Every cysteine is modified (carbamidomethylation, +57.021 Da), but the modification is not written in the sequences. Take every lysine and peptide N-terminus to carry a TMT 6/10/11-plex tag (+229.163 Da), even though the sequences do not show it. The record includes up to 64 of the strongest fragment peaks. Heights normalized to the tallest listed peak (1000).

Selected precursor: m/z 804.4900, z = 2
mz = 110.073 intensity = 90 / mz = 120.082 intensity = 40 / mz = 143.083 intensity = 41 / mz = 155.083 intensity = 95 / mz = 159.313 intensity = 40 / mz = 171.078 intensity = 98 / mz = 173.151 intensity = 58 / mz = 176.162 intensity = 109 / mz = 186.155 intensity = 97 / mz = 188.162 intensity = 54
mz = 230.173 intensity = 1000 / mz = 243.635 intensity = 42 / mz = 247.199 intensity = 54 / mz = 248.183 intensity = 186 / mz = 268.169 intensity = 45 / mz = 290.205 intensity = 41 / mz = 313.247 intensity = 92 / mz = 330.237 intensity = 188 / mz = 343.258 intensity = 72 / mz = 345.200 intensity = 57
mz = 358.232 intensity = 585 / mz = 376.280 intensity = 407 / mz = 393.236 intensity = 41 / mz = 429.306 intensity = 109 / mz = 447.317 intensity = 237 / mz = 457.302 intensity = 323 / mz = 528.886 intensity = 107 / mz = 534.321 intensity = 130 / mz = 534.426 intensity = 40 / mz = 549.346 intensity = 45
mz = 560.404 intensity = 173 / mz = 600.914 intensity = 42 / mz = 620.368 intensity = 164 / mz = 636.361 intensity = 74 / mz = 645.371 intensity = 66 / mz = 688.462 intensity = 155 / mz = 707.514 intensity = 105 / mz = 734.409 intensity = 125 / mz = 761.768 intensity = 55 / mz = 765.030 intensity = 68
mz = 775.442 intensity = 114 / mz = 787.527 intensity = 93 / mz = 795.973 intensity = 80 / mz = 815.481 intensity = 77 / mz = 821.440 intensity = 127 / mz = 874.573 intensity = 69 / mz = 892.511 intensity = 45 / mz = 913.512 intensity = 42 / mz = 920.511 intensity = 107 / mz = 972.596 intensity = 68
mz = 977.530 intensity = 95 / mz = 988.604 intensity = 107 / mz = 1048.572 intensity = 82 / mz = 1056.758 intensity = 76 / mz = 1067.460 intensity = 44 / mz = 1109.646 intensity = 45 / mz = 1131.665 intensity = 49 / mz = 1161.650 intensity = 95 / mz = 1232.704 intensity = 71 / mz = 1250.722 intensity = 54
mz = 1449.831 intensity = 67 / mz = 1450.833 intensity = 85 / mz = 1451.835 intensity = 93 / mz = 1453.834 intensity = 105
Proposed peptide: QVYNSVGALAK
Match confidence: near certain
Modified residues: only the fixed ones
Molecular formula: C67[13C]8H124N16[15N]2O20
Calculated mass: 1606.9448 Da
Backbone bonds with an ion: 10 of 10
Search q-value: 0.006
Observed mass: 1606.965 Da
Peptide ends: one end was not made by the enzyme
Residues the ladder does not order: none
Fragment ions: intact tag (230.173) | a1 (330.237) | b1 (358.232) | y1 (376.280) | a2 (429.306) | y2 (447.317) | b2 (457.302) | y3 (560.404) | b3 (620.368) | y5 (688.462) | b4 (734.409) | y6 (787.527) | prec-NH3 2+ (795.973) | b5 (821.440) | y7 (874.573) | a6 (892.511) | b6 (920.511) | b7 (977.530) | y8 (988.604) | b8 (1048.572) | b9 (1161.650) | b10 (1232.704) | y10 (1250.722)

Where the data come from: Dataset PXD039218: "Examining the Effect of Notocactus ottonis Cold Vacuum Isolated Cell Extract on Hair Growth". Conditions of this sample: organism: Mus musculus; material: skin; treatment: vehicle (propylene glycol, ethanol, water); time: 1 week; fraction: 4. The digesting enzyme was trypsin. Fragmentation by HCD; spectra measured on Q Exactive.